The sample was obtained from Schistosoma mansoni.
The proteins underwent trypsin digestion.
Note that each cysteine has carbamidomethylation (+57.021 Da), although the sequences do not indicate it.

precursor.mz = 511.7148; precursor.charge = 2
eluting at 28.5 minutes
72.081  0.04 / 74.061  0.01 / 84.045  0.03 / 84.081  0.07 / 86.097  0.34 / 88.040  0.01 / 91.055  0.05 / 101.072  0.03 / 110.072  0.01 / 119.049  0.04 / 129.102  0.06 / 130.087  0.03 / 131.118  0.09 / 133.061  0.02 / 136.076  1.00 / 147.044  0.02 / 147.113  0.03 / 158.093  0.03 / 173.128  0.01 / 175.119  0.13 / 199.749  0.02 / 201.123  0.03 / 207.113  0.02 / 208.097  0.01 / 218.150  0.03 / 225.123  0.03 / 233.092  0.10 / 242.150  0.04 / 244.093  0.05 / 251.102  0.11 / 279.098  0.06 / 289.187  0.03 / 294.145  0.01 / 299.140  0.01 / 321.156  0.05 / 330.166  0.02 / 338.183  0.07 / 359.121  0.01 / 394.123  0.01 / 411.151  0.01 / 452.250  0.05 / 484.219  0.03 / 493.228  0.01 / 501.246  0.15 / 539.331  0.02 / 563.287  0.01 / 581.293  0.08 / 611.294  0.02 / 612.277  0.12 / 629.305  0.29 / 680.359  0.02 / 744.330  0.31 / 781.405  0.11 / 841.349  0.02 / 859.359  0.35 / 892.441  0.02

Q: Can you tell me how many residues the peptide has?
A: 7 residues.

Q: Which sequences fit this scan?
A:
- YDDQYYR (prob. 99%)

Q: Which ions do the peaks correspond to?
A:
| m/z | ion |
|---|---|
| 84.05 | imm(Q-NH3) |
| 88.04 | imm(D) |
| 101.07 | imm(Q) |
| 136.08 | imm(Y) |
| 158.09 | y1-NH3+ |
| 175.12 | y1+ |
| 244.09 | int. DQ |
| 251.10 | a2+ |
| 279.10 | b2+ |
| 321.16 | y2-NH3+ |
| 338.18 | y2+ |
| 359.12 | int. DDQ |
| 394.12 | b3+ |
| 484.22 | y3-NH3+ |
| 501.25 | y3+ |
| 611.29 | y4-H2O+ |
| 612.28 | y4-NH3+ |
| 629.31 | y4+ |
| 744.33 | y5+ |
| 841.35 | y6-H2O+ |
| 859.36 | y6+ |
Probable co-eluting peptide: LQTVEYAAK, 2+, precursor 511.78. Ions: y1+ 147.11, y2+ 218.15, b2+ 242.15, y3+ 289.19, y4+ 452.25, y5+ 581.29, y6+ 680.36, y7+ 781.41